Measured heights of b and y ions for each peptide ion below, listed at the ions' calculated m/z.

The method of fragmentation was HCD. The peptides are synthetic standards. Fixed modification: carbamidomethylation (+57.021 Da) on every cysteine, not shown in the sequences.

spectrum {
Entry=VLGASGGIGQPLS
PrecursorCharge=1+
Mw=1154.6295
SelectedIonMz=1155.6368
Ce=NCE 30
m/e          I            annotation
213.160      10.00        b2
219.134      15.00        y2
270.181      18.01        b3
316.187      100.00       y3
341.218      17.00        b4
428.250      11.00        b5
444.245      9.00         y4
485.272      10.00        b6
542.293      81.01        b7
655.377      77.98        b8
671.372      9.00         y7
712.399      23.00        b9
728.394      10.00        y8
840.457      52.98        b10
937.510      9.00         b11
}

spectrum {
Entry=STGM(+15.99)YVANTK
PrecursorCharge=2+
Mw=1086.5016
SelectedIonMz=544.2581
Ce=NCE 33
m/e          I            annotation
147.113      32.01        y1
189.087      36.01        b2
246.108      18.99        b3
248.160      42.99        y2
362.203      39.99        y3
393.144      14.00        b4
421.707      8.00         y7^2
433.241      99.02        y4
450.218      5.00         y8^2
500.742      4.00         y9^2
532.309      58.98        y5
695.372      100.00       y6
842.408      14.00        y7
899.429      43.99        y8
}

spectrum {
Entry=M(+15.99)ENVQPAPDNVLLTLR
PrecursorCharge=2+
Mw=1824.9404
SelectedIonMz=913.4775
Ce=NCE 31
m/e          I            annotation
175.119      9.00         y1
277.085      24.00        b2
288.203      3.00         y2
389.251      3.00         y3
391.128      22.00        b3
490.197      27.00        b4
502.335      4.00         y4
520.809      3.00         y9^2
615.419      4.00         y5
618.255      5.00         b5
828.530      11.00        y7
1040.610     18.99        y9
1111.647     6.00         y10
1208.700     100.00       y11
1336.758     9.00         y12
1435.827     4.00         y13
}

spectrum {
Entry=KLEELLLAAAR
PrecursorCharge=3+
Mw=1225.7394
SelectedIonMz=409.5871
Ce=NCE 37
m/e          I            annotation
175.119      46.00        y1
242.186      6.00         b2
246.156      12.00        y2
317.193      38.99        y3
371.229      4.00         b3
388.230      100.00       y4
500.271      14.00        b4
501.314      58.98        y5
613.356      24.00        b5
726.440      11.00        b6
}

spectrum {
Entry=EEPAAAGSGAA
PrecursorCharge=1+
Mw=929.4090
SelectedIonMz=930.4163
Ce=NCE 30
m/e          I            annotation
218.114      5.00         y3
259.092      18.99        b2
305.146      4.00         y4
356.145      10.00        b3
362.167      9.00         y5
427.182      10.00        b4
433.204      22.00        y6
498.219      35.01        b5
504.241      18.01        y7
569.257      37.99        b6
626.278      17.00        b7
672.331      100.00       y9
713.310      17.00        b8
770.332      11.00        b9
841.369      12.00        b10
}

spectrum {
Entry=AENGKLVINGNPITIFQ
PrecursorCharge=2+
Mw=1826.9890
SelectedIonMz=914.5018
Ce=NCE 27
m/e          I            annotation
147.076      35.01        y1
201.087      2.00         b2
294.145      100.00       y2
315.130      2.00         b3
372.151      2.00         b4
407.229      8.00         y3
500.246      7.00         b5
508.277      16.00        y4
555.799      2.00         b11^2
613.330      16.00        b6
712.399      37.01        b7
718.413      23.00        y6
825.483      52.98        b8
832.456      2.00         y7
1110.590     8.00         b11
1320.727     3.00         b13
1421.775     2.00         b14
1534.859     5.00         b15
}

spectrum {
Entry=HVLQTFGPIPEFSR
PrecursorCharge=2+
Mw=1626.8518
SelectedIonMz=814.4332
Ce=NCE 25
m/e          I            annotation
175.119      5.55         y1
237.135      100.00       b2
350.219      22.22        b3
409.219      5.55         y3
478.277      22.22        b4
579.325      16.66        b5
635.315      33.33        y5
726.393      16.66        b6
783.415      11.11        b7
845.452      22.22        y7
902.473      50.00        y8
993.552      22.22        b9
1049.542     27.78        y9
1150.589     27.78        y10
1278.648     22.22        y11
1391.732     88.87        y12
1490.800     5.55         y13
}

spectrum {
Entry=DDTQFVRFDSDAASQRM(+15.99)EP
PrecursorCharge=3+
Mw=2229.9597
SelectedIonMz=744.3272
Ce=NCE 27
m/e          I            annotation
116.071      56.74        y1
231.061      25.37        b2
332.109      14.93        b3
382.174      11.94        y6^2
417.692      10.45        y7^2
460.167      11.94        b4
548.250      14.93        y4
562.754      5.97         b9^2
606.270      4.48         b10^2
607.236      16.42        b5
663.784      13.43        b11^2
676.308      19.40        y5
685.288      4.48         y12^2
706.304      10.45        b6
763.340      100.00       y6
812.873      25.37        y14^2
834.377      44.78        y7
862.405      11.94        b7
886.407      53.71        y15^2
905.415      14.93        y8
920.416      8.95         b16^2
950.436      20.90        y16^2
993.934      11.94        b17^2
1000.960     13.43        y17^2
1009.474     8.95         b8
1058.455     68.65        b18^2
1107.474     7.46         y10
1124.501     7.46         b9
1326.560     11.94        b11
1397.597     7.46         b12
}

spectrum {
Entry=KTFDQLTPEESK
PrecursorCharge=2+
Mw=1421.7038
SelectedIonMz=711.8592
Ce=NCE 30
m/e          I            annotation
147.113      15.00        y1
230.150      16.00        b2
234.145      49.00        y2
363.187      16.00        y3
377.218      6.00         b3
417.721      3.00         b7^2
492.245      29.00        b4
589.283      100.00       y5
620.304      5.00         b5
690.330      43.99        y6
733.388      16.00        b6
803.415      18.99        y7
834.436      40.99        b7
931.473      24.00        y8
1046.500     18.01        y9
1060.531     12.00        b9
1189.573     18.01        b10
1193.568     37.01        y10
1276.606     10.00        b11
1294.616     33.01        y11
}

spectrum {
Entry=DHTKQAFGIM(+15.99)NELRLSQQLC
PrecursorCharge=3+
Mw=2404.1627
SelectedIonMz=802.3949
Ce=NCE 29
m/e          I            annotation
179.048      100.00       y1
253.093      24.00        b2
292.133      38.99        y2
354.141      9.00         b3
414.704      2.00         b7^2
420.191      3.00         y3
443.214      3.00         b8^2
482.236      3.00         b4
499.756      6.00         b9^2
573.274      5.00         b10^2
610.294      4.00         b5
630.296      3.00         b11^2
681.331      6.00         b6
694.817      4.00         b12^2
828.400      6.00         b7
829.409      7.00         b14^2
885.421      3.00         b8
885.951      6.00         b15^2
904.467      5.00         y7
929.467      8.00         b16^2
993.497      24.00        b17^2
998.505      6.00         b9
1017.551     8.00         y8
1026.522     4.00         y17^2
1057.526     33.01        b18^2
1114.068     11.00        b19^2
1146.594     2.00         y9
1260.636     4.00         y10
1407.672     2.00         y11
}

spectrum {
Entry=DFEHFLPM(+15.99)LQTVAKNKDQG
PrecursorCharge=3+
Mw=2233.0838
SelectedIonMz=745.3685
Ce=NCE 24
m/e          I            annotation
517.226      39.99        b8^2
529.204      39.99        b4
676.273      39.99        b5
688.321      39.99        b11^2
689.358      20.00        y6
723.375      100.00       y13^2
760.395      60.01        y7
779.917      39.99        y14^2
789.357      100.00       b6
853.451      39.99        y15^2
859.463      20.00        y8
960.511      39.99        y9
1033.445     20.00        b8
}

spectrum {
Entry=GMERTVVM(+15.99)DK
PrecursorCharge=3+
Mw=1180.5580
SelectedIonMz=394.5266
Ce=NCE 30
m/e          I            annotation
147.113      34.01        y1
189.069      9.00         b2
254.625      1.00         y4^2
262.140      39.99        y2
387.202      5.00         b7^2
409.175      20.00        y3
432.734      12.00        y7^2
474.213      8.00         b4
497.255      100.00       y8^2
508.244      27.00        y4
518.234      1.00         b9^2
562.776      7.00         y9^2
575.261      10.00        b5
607.312      3.00         y5
674.329      7.00         b6
708.360      4.00         y6
}

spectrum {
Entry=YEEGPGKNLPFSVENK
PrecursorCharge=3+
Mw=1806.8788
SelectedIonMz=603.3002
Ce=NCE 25
m/e          I            annotation
147.113      3.00         y1
261.156      13.00        y2
288.653      1.00         y5^2
293.113      68.99        b2
390.198      8.00         y3
410.714      81.98        y7^2
422.156      14.00        b3
438.198      9.00         b8^2
467.256      5.00         y8^2
479.177      5.00         b4
489.267      7.00         y4
494.740      18.99        b9^2
543.267      9.00         b10^2
576.299      30.00        y5
588.325      2.00         y10^2
616.835      3.00         y11^2
633.251      1.00         b6
660.317      1.00         b12^2
665.362      33.01        y12^2
693.872      58.98        y13^2
723.367      26.00        y6
758.394      100.00       y14^2
761.346      8.00         b7
774.372      1.00         b14^2
820.420      97.02        y7
822.915      22.00        y15^2
875.389      18.01        b8
933.504      3.00         y8
988.473      23.00        b9
1047.547     4.00         y9
}